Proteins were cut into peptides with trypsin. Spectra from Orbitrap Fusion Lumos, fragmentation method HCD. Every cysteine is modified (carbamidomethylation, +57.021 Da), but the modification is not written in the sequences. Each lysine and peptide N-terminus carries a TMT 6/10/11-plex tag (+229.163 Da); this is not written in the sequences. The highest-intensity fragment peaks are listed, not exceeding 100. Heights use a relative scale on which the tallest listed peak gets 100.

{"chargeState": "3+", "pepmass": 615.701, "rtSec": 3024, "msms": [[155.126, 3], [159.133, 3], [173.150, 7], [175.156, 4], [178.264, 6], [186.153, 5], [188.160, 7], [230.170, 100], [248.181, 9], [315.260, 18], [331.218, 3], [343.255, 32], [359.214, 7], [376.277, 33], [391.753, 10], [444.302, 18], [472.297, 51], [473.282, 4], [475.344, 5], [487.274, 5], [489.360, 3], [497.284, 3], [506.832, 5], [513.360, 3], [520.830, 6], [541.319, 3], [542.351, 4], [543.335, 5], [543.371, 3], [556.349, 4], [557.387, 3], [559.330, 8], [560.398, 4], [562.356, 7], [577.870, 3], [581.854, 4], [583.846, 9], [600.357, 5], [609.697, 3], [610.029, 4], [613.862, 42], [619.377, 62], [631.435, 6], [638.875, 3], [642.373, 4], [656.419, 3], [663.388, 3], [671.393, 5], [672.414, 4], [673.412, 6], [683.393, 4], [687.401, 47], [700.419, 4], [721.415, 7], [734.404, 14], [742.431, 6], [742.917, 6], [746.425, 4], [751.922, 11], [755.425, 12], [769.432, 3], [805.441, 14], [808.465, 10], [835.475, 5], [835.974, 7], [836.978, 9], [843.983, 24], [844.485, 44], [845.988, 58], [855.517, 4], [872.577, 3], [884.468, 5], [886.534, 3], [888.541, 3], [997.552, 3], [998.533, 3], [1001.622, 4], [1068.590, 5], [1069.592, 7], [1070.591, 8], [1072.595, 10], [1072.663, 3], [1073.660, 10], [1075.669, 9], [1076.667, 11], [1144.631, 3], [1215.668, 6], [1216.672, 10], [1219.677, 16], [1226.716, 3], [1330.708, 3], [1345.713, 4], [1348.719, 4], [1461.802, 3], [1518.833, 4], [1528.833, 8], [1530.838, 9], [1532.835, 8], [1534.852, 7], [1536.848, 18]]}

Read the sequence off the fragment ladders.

Neutral precursor mass: 1844.081 Da, from m/z 615.701 at charge 3+.

y series, read from the C-terminus, beginning at water plus a proton (19.018):
y1 376.277: +357.259 = K(+229.16)
y2 562.356: +186.079 = W
y3 619.377: +57.021 = G
y4 734.404: +115.027 = D
y5 805.441: +71.037 = A
Delta mass, final y ion to intact peptide (MH+): 1039.65 = an unread stretch

Reading the b ions from the N-terminus, with a proton (1.007) as the start:
b1 343.255: +342.248 = L/I with the terminal +229.16
b2 472.297: +129.042 = E
b4 683.393: +211.096 = possibly N + P
b? 1226.716: +543.323 = possibly K(+229.16) + W
Spacing between the final b ion and MH+ minus water: 600.36 = an unread stretch

b 683.393 plus y 805.441 differs from the neutral mass plus two protons by 357.26 = K(+229.16)

Result: LE[211.096]KADGWK, incomplete where a mass is shown. L = Leu or Ile.

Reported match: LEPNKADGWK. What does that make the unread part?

211.096: PN, 211.096 by calculation
Peptide mass: 1844.076 Da (calculated).

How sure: 99%
What each peak is: 230.170 whole tag, 315.260 a1+, 343.255 b1+, 376.277 y1+, 444.302 a2+, 472.297 b2+, 520.830 b5++, 556.349 b6++, 562.356 y2+, 581.854 y6++, 609.697 parent-H2O+++, 610.029 parent-NH3+++, 613.862 b7++, 619.377 y3+, 638.875 y7++, 642.373 b8++, 683.393 b4+, 687.401 y8++, 734.404 y4+, 742.917 y9-H2O++, 751.922 y9++, 755.425 internal-PNKAD, 805.441 y5+, 1226.716 b7+